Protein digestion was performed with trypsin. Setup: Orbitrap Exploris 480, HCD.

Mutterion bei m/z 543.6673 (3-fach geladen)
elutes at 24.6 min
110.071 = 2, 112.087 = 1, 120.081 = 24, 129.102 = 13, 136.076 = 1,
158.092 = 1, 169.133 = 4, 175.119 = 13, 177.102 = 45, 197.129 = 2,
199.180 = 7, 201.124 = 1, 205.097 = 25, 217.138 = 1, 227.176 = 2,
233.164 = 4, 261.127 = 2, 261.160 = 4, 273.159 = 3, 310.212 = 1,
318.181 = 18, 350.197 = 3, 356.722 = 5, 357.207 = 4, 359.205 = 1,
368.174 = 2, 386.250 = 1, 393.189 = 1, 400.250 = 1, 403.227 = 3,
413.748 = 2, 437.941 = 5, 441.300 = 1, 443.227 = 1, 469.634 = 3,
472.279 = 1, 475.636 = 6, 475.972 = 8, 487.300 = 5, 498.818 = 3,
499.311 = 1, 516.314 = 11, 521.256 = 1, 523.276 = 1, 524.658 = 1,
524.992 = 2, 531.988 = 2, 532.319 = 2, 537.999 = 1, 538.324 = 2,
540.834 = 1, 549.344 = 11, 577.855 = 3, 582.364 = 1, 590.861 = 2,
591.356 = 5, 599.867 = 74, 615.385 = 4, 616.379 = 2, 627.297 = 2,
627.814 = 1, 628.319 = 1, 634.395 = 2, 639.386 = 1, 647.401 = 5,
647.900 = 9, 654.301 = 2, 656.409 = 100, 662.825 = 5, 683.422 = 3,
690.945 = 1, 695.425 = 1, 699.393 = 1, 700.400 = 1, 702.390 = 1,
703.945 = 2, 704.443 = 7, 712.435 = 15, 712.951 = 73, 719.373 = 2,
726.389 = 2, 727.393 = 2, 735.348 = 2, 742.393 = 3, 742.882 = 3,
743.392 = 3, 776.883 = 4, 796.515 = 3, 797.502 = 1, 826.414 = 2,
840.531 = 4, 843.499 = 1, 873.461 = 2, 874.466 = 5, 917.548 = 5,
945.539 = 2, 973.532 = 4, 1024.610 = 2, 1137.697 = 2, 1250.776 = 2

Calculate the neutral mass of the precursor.
Take the m/z, subtract 1.00728, multiply what remains by 3, and you get 1627.980 Da.

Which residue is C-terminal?
R, arginine.

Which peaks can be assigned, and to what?
112.087 -> immonium R-NH3; 120.081 -> immonium F; 158.092 -> y1-NH3; 169.133 -> internal PV-CO; 175.119 -> y1; 177.102 -> a2; 197.129 -> internal PV; 199.180 -> internal LL-CO; 205.097 -> b2; 227.176 -> internal LL; 233.164 -> internal FL-CO; 261.160 -> internal FL; 310.212 -> internal PVL; 318.181 -> b3; 356.722 -> y6^2; 359.205 -> internal TTR; 386.250 -> internal TRK; 403.227 -> y3; 437.941 -> y11^3; 475.636 -> y12^3; 475.972 -> y12^3 13C; 487.300 -> internal TTRK; 498.818 -> y8^2; 516.314 -> y4; 524.658 -> y13^3; 538.324 -> internal PVLVE; 540.834 -> y9-NH3^2; 549.344 -> y9^2; 590.861 -> y10-H2O^2; 591.356 -> y10-NH3^2; 599.867 -> y10^2; 615.385 -> y5; 647.401 -> y11-H2O^2; 647.900 -> y11-NH3^2; 656.409 -> y11^2; 703.945 -> y12-H2O^2; 704.443 -> y12-NH3^2; 712.435 -> y6; 712.951 -> y12^2; 840.531 -> y7; 917.548 -> b8

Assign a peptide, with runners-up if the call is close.
* GFLLTTRKPVLVER	99%